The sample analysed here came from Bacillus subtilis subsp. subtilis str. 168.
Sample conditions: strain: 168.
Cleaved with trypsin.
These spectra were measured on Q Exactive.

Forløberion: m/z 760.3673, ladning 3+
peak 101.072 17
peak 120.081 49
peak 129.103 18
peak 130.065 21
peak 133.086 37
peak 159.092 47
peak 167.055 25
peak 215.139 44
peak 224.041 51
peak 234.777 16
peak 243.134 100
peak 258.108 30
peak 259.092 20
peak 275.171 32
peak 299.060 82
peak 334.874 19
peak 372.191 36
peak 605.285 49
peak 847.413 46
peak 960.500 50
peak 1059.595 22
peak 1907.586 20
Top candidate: [Gln->pyro-Glu]-QFLEEFQEWVIELTNDQK, probability 0.90
Calculated mass: 2278.0794 Da
Matched intensity: 41%
Bonds covered: 5 of 17
Protein: RsbT co-antagonist protein RsbRB (rsbRB, O34860)
Position in protein: 67-84
Protein's organism: Bacillus subtilis
Measured neutral mass: 2278.080 Da
Residues whose order the peaks leave open: Q1-L3, E4-V10, E12-L13, T14-D16, Q17-K18
Explained peaks:
275.171 y2 +QK
605.285 y5 +TND
847.413 y7 +EL
960.500 y8 +I
372.191 b3 +[Gln->pyro-Glu]-QFL
129.103 y1-H2O
101.072 immonium Q
120.081 immonium F
159.092 immonium W